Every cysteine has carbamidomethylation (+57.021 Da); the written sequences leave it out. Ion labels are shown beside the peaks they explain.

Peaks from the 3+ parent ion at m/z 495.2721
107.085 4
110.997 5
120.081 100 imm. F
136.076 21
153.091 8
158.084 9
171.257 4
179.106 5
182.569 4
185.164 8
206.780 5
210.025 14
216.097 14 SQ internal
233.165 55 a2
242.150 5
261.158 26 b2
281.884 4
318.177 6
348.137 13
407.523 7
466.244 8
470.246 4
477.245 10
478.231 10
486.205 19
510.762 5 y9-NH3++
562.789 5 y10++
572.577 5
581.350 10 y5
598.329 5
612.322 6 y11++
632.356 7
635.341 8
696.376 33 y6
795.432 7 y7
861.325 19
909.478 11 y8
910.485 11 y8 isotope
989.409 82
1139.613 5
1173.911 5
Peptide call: FLVSQNVDGLHVR
Certainty: confident, 99%
Close rivals: n/a
Theoretical neutral mass: 1482.7943 Da; Mass error: +0.1 ppm; Matched intensity: 48%; Bonds covered: 6 of 12; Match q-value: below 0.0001; Protein: NAD-dependent protein deacylase sirtuin-6 (SIRT6, Q8N6T7); Position in protein: 109-121; Organism: Homo sapiens; Measured neutral mass: 1482.794 Da; Order taken from the database: F1-L2, S4-Q5, G9-R13

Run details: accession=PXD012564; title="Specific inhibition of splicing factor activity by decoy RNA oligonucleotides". Sample source (organism): Homo sapiens. Experimental condition: strain: HEK293; material: nuclear extract; extract: biotinylated RNA oligonucleotide pull-down. The proteins were cleaved with trypsin. Mass spectrometer: Q Exactive. Charge deconvolution was applied to those fragments whose charge was readable.